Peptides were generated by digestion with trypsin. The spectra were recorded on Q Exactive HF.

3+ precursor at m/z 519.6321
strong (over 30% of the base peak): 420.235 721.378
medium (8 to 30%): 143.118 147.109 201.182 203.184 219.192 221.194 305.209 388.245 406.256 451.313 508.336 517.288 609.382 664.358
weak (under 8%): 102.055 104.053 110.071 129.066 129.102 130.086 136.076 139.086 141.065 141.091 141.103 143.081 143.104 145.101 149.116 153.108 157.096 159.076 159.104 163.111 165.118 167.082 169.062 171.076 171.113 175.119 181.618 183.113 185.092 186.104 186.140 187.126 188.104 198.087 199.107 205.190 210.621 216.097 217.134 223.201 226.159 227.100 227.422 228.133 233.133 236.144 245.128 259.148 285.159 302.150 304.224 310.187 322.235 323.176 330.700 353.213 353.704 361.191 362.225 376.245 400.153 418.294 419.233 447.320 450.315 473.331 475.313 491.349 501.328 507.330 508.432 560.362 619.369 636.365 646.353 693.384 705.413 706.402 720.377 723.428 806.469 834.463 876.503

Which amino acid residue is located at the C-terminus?
Lysine, symbol K.

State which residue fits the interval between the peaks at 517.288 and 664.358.
The spacing of 147.070 matches phenylalanine (F), whose residue mass is 147.068.

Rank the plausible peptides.
[iTRAQ8plex]-DPFGINTGK[iTRAQ8plex]
Match confidence: high

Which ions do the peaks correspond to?
420.235 = b1+, 721.378 = b4+, 508.336 = y2+, 517.288 = b2+, 451.313 = y1+, 664.358 = b3+, 609.382 = y3+, 305.209 = tag ion, 143.118 = int. GI-CO, 362.225 = y4++, 723.428 = y4+, 302.150 = int. PFG, 636.365 = a3+, 706.402 = y4-NH3+, 216.097 = int. NT, 705.413 = y4-H2O+, 353.704 = y4-NH3++, 171.113 = int. GI, 693.384 = a4+, 353.213 = y4-H2O++, 806.469 = a5+, 198.087 = int. NT-H2O, 834.463 = b5+, 245.128 = int. PF, 141.065 = int. TG-H2O, 646.353 = b3-H2O+, 226.159 = y1++, 228.133 = int. IN, 876.503 = y6-NH3+, 159.076 = int. TG

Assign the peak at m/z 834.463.
m/z: 834.463 | Ion: b5+ | Description: the first 5 residues (DPFGI), charge 1+

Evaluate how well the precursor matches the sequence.
The calculated m/z equals 519.6346; accordingly, the error equals -4.8 ppm.